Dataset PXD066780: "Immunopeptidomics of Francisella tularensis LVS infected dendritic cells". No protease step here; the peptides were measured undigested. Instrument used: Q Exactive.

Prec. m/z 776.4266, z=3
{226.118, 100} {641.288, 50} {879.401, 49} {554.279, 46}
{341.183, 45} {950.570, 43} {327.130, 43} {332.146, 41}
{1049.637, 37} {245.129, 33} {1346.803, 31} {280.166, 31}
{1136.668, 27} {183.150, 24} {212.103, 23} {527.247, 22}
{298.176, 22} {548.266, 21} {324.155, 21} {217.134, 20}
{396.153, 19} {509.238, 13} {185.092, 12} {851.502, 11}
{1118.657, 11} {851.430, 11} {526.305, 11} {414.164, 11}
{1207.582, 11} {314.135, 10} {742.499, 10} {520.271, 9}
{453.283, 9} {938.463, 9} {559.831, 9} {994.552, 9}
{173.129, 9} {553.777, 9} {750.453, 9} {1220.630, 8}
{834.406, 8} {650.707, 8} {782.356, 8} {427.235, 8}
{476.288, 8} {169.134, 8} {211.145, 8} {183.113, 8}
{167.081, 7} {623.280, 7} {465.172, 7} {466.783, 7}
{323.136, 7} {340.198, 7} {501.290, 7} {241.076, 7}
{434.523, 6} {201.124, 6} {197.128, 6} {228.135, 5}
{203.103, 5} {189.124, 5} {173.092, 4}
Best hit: LPNKPTVTVVSPLPNDSINPQP - 90%
Elemental formula: C104H171N27O33
Monoisotopic mass: 2326.2533 Da
Mass error: +2.0 ppm
Explained intensity: 53%
Backbone bonds with an ion: 9 of 21
Protein: Protein EVI2B (Evi2b, Q8VD58)
Position in protein: 351-372
Organism: Mus musculus
Explained peaks:
* 226.118 = y2-H2O
* 641.288 = internal PNDSIN
* 341.183 = y3
* 950.570 = b9
* 327.130 = internal PND
* 1049.637 = b10
* 1346.803 = b13
* 280.166 = internal PTV-H2O
* 1136.668 = b11
* 183.150 = a2
* 527.247 = internal PNDSI
* 298.176 = internal PTV
* 324.155 = y3-NH3
* 851.502 = b8
* 1118.657 = b11-H2O
* 414.164 = internal PNDS
* 453.283 = b4
* 559.831 = b11-H2O++
* 750.453 = b7
* 211.145 = b2
* 466.783 = b9-H2O++
* 340.198 = internal PNK